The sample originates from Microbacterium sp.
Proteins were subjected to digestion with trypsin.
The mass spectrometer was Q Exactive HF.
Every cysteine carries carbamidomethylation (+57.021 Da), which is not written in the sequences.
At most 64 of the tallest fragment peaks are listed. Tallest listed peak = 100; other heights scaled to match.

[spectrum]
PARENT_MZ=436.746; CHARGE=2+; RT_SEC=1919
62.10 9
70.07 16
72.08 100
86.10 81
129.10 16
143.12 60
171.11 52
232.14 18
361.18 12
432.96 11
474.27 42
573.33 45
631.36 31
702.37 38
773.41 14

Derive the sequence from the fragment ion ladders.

The precursor ion (m/z 436.746, charge 2+) has a neutral mass of 871.477 Da.

Here is the y series, read from the C-terminus and starting from water plus a proton (19.018):
y2 232.14: +213.12 = possibly G + R, or N + V
y3 361.18: +129.04 = E
y4 474.27: +113.09 = L/I
y5 573.33: +99.06 = V
y6 702.37: +129.04 = E
y7 773.41: +71.04 = A
Subtract the last y ion from the whole peptide (MH+): 99.07 = V

Together the steps give VAEVLE{213.12}, with each open stretch written as its mass. L = Leu or Ile.

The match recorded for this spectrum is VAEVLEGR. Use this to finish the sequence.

Gap 213.12 -> GR (213.123)
Its calculated mass is 871.476 Da, and the precursor gives 871.477.

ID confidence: 99%
Fragment matches: 72.08 = imm(V); 86.10 = imm(L/I); 143.12 = a2; 171.11 = b2; 232.14 = y2; 361.18 = y3; 474.27 = y4; 573.33 = y5; 702.37 = y6; 773.41 = y7